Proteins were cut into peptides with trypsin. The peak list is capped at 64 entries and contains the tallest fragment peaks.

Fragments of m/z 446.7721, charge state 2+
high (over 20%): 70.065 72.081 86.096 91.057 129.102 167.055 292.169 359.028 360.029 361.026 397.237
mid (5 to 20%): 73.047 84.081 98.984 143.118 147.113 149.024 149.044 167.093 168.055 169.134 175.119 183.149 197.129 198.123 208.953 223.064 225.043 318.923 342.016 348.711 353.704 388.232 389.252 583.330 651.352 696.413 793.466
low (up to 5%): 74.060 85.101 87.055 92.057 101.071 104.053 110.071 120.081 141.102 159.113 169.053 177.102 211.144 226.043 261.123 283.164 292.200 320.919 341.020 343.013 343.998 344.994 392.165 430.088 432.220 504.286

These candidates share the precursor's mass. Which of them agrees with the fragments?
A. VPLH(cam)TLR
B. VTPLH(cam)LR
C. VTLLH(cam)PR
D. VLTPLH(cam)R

Chosen: A (VPLH(cam)TLR).

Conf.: probable
Fragment assignments: 397.237 = y6²⁺ | 292.169 = y4²⁺ | 72.081 = Imm-V | 70.065 = Imm-P | 86.096 = Imm-L/I | 583.330 = y4 | 696.413 = y5 | 348.711 = y5²⁺ | 175.119 = y1 | 389.252 = y3 | 388.232 = y6-H2O²⁺ | 197.129 = b2 | 793.466 = y6 | 169.134 = a2 | 110.071 = Imm-H | 74.060 = Imm-T | 283.164 = y4-H2O²⁺ | 292.200 = b3-H2O